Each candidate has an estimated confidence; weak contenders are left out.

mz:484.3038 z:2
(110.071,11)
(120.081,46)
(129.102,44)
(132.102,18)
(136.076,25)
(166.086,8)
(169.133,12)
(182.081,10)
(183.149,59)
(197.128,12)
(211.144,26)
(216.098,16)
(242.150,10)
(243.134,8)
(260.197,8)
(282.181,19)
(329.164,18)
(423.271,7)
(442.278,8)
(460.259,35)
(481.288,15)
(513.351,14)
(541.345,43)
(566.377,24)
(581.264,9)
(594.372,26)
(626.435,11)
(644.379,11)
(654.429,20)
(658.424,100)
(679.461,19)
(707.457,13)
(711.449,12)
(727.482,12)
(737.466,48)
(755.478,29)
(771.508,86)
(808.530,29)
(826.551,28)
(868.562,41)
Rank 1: IPLALPCKL
Assignment confidence: confident, 99%
Could also be: none found
Mods: none; Species: Homo sapiens; Measured neutral mass: 966.593 Da; Residues whose order the peaks leave open: I1-P2, A4-L5, P6-C7
Assignments: 132.102 y_1, 183.149 a_2, 211.144 b_2, 260.197 y_2, 460.259 y_4, 644.379 y_6

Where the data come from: Sample from Homo sapiens. Protease: none. The instrument used was orbitrap.